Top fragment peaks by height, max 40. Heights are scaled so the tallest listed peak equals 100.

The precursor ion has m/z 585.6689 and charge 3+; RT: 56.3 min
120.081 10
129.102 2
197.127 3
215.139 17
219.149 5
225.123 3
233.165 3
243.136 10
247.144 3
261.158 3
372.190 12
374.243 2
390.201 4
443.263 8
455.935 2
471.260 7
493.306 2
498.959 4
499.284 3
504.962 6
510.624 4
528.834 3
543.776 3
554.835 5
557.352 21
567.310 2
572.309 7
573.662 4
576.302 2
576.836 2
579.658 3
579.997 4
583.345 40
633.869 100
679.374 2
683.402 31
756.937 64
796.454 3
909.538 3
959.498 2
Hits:
#1 EIFVTGGSLRFLLFR, 90%
Modifications: none | Theoretical neutral mass: 1753.9879 Da | Mass error: -1.7 ppm | Intensity explained: 82% | Cleavages seen: 5 of 14 | Precursor neutral mass: 1753.985 Da
Explained peaks:
120.081 10 imm(F)
129.102 2 n/a
197.127 3 n/a
215.139 17 a2+
219.149 5 int. FV-CO
225.123 3 b2-H2O+
233.165 3 int. IF-CO
243.136 10 b2+
247.144 3 int. FV
261.158 3 int. IF
372.190 12 b3-H2O+
374.243 2 int. FLL
390.201 4 b3+
443.263 8 n/a
455.935 2 y12+++
471.260 7 b4-H2O+
493.306 2 n/a
498.959 4 n/a
499.284 3 n/a
504.962 6 y13+++
510.624 4 n/a
528.834 3 n/a
543.776 3 n/a
554.835 5 y9++
557.352 21 n/a
567.310 2 n/a
572.309 7 b5-H2O+
573.662 4 n/a
576.302 2 n/a
576.836 2 n/a
579.658 3 n/a
579.997 4 prec-NH3+++
583.345 40 y10++
633.869 100 y11++
679.374 2 n/a
683.402 31 y12++
756.937 64 y13++
796.454 3 n/a
909.538 3 n/a
959.498 2 n/a

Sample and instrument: The sample: run type: standard. Tandem mass spectra were obtained by HCD. Source: synthetic peptides.